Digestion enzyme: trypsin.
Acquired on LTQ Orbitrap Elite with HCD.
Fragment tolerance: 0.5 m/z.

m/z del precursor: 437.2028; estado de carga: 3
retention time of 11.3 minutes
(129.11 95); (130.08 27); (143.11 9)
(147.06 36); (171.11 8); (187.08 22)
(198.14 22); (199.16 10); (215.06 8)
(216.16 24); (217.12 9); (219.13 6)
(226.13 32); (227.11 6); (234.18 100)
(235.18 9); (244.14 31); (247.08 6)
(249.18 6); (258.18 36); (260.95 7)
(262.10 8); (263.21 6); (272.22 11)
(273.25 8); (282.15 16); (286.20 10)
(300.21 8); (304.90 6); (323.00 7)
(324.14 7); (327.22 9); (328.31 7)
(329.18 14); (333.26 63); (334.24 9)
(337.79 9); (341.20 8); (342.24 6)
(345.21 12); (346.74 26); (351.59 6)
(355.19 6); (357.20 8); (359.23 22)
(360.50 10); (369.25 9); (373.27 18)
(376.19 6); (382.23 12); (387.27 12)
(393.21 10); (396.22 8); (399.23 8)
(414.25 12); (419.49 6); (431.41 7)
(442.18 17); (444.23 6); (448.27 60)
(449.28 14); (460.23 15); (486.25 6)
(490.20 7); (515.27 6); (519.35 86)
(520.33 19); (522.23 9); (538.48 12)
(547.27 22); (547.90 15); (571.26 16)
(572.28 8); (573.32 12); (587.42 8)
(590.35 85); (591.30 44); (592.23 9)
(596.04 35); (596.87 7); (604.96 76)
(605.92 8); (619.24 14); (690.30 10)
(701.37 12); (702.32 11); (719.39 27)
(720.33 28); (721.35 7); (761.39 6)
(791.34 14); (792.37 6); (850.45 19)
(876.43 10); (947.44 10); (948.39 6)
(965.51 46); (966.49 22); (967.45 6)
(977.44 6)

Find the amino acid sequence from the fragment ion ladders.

The 3+ precursor ion, m/z 437.2028, has neutral mass 1308.587 Da.

Series: y; read from: C-terminus; start: water plus a proton (19.018):
y1 147.06: +128.04 = K/Q
y2 234.18: +87.12 = S
y3 333.26: +99.08 = V
y4 448.27: +115.01 = D
y5 519.35: +71.08 = A
y6 590.35: +71.00 = A
y7 719.39: +129.04 = E
y8 850.45: +131.06 = M
y9 965.51: +115.06 = D
From the final y ion to the whole peptide (MH+): 344.08 = a stretch of undetermined residues

Series: b; read from: N-terminus; start: a proton (1.007):
b? 345.21: +344.20 = a stretch of undetermined residues
b? 460.23: +115.02 = D
b? 720.33: +260.10 = a gap that could be E + M, or F + L/I, or L/I + M(+15.99), or P + Y
b? 791.34: +71.01 = A
b? 977.44: +186.10 = a gap that could be W, or A + D, or E + G, or S + V
Subtract the last b ion from the whole peptide (MH+, less water): 314.14 = a gap that could be K/Q + W

These steps get as far as {344.20}DMEAADVS(K/Q), leaving the gaps open.

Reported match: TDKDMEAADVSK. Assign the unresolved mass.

The gap of 344.20 is TDK, calculated 344.170.
Whole peptide: calculated 1308.587 Da, measured 1308.587.

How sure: 99%
Ions assigned: 234.18 [y2]; 129.11 [y1-H2O]; 519.35 [y5]; 590.35 [y6]; 604.96 [y11^2+]; 333.26 [y3]; 448.27 [y4]; 965.51 [y9]; 147.06 [y1]; 720.33 [b6]; 719.39 [y7]; 216.16 [y2-H2O]; 966.49 [y9 M+1]; 547.27 [y10^2+]; 520.33 [y5 M+1]; 850.45 [y8]; 460.23 [b4]; 449.28 [y4 M+1]; 791.34 [b7]; 345.21 [b3]; 360.50 [y7^2+ or b6^2+]; 327.22 [b3-H2O]; 396.22 [b7^2+]; 721.35 [b6 M+1]; 977.44 [b9]; 792.37 [b7 M+1]